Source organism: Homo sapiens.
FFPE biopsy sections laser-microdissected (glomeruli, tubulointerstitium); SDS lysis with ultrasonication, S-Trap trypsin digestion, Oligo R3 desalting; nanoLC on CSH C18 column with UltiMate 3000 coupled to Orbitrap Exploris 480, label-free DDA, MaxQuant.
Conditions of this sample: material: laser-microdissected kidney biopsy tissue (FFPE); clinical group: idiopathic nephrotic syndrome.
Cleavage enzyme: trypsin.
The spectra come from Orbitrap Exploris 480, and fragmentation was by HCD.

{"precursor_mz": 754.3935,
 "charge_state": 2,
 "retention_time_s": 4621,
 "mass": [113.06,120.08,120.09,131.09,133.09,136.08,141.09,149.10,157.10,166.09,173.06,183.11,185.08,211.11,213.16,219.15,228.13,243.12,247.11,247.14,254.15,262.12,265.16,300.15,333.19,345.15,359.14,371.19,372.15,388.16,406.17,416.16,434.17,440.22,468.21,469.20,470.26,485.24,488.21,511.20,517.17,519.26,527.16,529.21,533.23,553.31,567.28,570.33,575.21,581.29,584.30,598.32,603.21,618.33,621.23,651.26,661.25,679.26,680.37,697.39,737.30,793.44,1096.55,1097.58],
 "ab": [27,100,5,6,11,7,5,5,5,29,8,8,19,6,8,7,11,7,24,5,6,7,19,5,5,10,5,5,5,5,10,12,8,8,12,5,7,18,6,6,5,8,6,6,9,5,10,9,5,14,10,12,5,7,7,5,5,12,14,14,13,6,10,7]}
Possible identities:
1. LNAGEIVIGDGGFVF, probability 98%
Molecular formula: C70H106N16O21; Explained intensity: 40%; Protein: Betaine--homocysteine S-methyltransferase 1 (BHMT, Q93088); Protein positions: 17-31; Organism: Homo sapiens
Assignments:
m/z 166.09: y1
m/z 265.16: y2
m/z 228.13: b2
m/z 485.24: b5
m/z 598.32: b6
m/z 697.39: b7
m/z 1096.55: b12
m/z 211.11: b2-NH3
m/z 468.21: b5-NH3
m/z 581.29: b6-NH3
m/z 680.37: b7-NH3
m/z 262.12: int. GGF
m/z 120.08: imm. F